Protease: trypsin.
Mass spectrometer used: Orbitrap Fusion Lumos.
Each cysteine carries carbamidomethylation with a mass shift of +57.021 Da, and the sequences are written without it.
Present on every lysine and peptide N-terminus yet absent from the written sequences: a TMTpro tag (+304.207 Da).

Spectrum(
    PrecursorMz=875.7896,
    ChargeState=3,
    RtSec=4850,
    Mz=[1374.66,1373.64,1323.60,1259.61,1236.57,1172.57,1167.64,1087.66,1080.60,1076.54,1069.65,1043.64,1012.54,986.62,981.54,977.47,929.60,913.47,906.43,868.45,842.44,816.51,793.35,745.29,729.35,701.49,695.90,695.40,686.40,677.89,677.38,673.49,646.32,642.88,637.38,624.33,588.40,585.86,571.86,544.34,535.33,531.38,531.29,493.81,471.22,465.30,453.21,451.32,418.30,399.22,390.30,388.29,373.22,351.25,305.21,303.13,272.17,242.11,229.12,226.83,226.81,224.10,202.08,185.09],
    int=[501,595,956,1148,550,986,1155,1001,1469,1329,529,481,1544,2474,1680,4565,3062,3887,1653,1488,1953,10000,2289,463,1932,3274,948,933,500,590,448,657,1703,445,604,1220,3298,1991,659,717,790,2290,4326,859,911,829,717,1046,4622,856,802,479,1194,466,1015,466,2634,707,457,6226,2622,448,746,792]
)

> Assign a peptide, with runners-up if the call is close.
1) IIGIDLGTTNSCVAIM(ox)DGTTPR (0.99)

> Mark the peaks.
NS internal at 202.08 | ID internal at 229.12 | y2 at 272.17 | TNS internal at 303.13 | whole tag at 305.21 | y3 at 373.22 | a1 at 390.30 | IGID internal at 399.22 | b1 at 418.30 | y5 at 531.29 | b2 at 531.38 | b3 at 588.40 | y6 at 646.32 | a4 at 673.49 | b4 at 701.49 | y7-CH4SO at 729.35 | y7 at 793.35 | b5 at 816.51 | y8-CH4SO at 842.44 | y8 at 906.43 | y9-CH4SO at 913.47 | b6 at 929.60 | y9 at 977.47 | b7 at 986.62 | y10-CH4SO at 1012.54 | b8-H2O at 1069.65 | y10 at 1076.54 | b8 at 1087.66 | y11-CH4SO at 1172.57 | y11 at 1236.57 | y12-CH4SO at 1259.61 | y12 at 1323.60 | y13-CH4SO at 1373.64

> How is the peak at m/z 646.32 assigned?
mz=646.32; ion=y6; description=the last 6 residues (DGTTPR), charge 1+

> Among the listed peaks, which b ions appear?
b1, b2, b3, b4, b5, b6, b7 and b8.

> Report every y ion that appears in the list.
y2, y3, y5, y6, y7, y8, y9, y10, y11 and y12.